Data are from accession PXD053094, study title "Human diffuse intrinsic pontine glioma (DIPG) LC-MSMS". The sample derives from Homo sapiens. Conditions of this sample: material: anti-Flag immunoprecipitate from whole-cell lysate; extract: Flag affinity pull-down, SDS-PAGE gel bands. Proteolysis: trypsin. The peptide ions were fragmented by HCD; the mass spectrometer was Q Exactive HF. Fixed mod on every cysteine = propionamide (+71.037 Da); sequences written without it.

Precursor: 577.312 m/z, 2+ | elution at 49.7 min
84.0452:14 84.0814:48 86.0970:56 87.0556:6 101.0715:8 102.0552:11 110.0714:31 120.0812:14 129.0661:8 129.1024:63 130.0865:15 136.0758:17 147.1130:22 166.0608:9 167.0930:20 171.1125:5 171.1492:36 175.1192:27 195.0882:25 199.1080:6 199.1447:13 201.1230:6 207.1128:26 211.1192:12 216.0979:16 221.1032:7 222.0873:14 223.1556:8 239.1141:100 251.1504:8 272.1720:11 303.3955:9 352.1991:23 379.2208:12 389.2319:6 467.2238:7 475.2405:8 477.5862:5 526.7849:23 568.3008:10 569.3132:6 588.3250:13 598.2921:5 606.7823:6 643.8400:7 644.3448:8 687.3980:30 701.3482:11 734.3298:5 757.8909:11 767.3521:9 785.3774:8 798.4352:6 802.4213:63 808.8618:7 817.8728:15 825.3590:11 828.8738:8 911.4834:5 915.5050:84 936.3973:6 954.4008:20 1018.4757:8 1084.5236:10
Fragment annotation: 175.1192 y1 +R, 475.2405 y3 +HY, 588.3250 y4 +I, 687.3980 y5 +V, 802.4213 y6 +D, 915.5050 y7 +I, 526.7849 y8++ +H, 239.1141 b2 +TH, 352.1991 b3 +I, 467.2238 b4 +D, 221.1032 b2-H2O, 211.1192 a2, 568.3008 parent-H2O++, 223.1556 internal HI-CO, 251.1504 internal HI, 86.0970 immonium L/I, 110.0714 immonium H, 136.0758 immonium Y
Interpretation: THIDVIHYR 0.99
PTMs: none; Monoisotopic mass: 1152.6040 Da; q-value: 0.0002; Protein match: DNA replication licensing factor MCM4 (MCM4, P33991); Measured neutral mass: 1152.609 Da